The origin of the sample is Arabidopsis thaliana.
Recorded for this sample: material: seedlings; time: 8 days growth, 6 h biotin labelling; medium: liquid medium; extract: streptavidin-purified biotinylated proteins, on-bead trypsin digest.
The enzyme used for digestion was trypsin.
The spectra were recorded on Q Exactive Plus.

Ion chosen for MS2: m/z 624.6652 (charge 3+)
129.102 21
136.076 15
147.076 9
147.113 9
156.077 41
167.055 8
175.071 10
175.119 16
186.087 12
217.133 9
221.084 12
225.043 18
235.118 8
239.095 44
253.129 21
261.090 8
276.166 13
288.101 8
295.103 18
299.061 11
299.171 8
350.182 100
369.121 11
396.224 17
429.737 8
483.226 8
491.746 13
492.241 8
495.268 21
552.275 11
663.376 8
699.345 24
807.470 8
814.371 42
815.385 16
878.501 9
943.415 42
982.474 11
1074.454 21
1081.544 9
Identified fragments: [(156.08, "y1 +H"), (253.13, "y2 +P"), (350.18, "y3 +P"), (663.38, "y6 +SLL"), (396.22, "y7²⁺ +Q"), (495.27, "b5"), (982.47, "b9"), (1081.54, "b10 +V"), (235.12, "y2-H2O"), (483.23, "b9-NH3²⁺")]
Best candidate: KASAHPFENVQSLLPPH
Certainty: 0.90
Modified residues: none
Elemental formula: C85H130N24O24
Calculated mass: 1870.9690 Da
Mass error: +2.6 ppm
Backbone bonds with an ion: 7 of 16
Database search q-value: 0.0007
Observed mass: 1870.974 Da
Order taken from the database: K1-H5, P6-N9, S12-L14